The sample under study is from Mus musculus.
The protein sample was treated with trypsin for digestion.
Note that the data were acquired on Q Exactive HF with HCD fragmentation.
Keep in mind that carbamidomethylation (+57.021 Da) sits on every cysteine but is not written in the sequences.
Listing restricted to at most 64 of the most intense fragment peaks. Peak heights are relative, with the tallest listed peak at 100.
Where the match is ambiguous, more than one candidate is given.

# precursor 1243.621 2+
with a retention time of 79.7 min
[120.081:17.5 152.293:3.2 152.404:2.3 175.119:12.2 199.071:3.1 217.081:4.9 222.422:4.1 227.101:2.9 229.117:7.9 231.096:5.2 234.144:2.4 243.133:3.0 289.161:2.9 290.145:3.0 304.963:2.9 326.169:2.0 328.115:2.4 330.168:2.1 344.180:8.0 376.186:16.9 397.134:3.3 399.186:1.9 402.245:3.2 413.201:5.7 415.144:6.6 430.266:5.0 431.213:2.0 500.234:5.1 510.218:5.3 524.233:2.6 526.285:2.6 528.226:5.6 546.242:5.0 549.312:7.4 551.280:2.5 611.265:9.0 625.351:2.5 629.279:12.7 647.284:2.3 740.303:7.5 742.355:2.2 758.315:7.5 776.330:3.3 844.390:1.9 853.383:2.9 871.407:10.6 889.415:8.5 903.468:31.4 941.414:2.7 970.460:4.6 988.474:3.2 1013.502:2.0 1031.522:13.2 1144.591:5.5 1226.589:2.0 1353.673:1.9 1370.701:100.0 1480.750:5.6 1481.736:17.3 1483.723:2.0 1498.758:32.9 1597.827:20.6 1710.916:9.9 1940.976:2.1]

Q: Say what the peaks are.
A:
175.119: y1 +R
289.161: y2 +N
402.245: y3 +L
549.312: y4 +F
903.468: y7 +PQE
1031.522: y8 +Q
1144.591: y9 +I
1370.701: y11 +PE
1498.758: y12 +Q
1597.827: y13 +V
1710.916: y14 +L
1940.976: y16 +TE
217.081: b2 +ES
546.242: b5 +ESL
647.284: b6 +T
776.330: b7 +E
889.415: b8 +L
988.474: b9 +V
1013.502: y8-H2O
1353.673: y11-NH3
1480.750: y12-H2O
1481.736: y12-NH3
199.071: b2-H2O
328.115: b3-H2O
415.144: b4-H2O
528.226: b5-H2O
629.279: b6-H2O
758.315: b7-H2O
871.407: b8-H2O
970.460: b9-H2O
227.101: int PE
231.096: int TE
243.133: int EL
326.169: int LTE-H2O
344.180: int LTE
431.213: int ESLT
120.081: imm. F

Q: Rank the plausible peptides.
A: ESESLTELVQPEIQPQEFLNR
Est. probability: 99%

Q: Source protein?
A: Caprin-2 (Caprin2, Q05A80), residues 267 to 287.

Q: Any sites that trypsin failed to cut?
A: No.

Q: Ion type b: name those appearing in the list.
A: b2, b5, b6, b7, b8 and b9.

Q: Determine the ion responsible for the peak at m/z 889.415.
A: m/z 889.415 is due to b8, that is, the first 8 residues (ESESLTEL), charge 1+.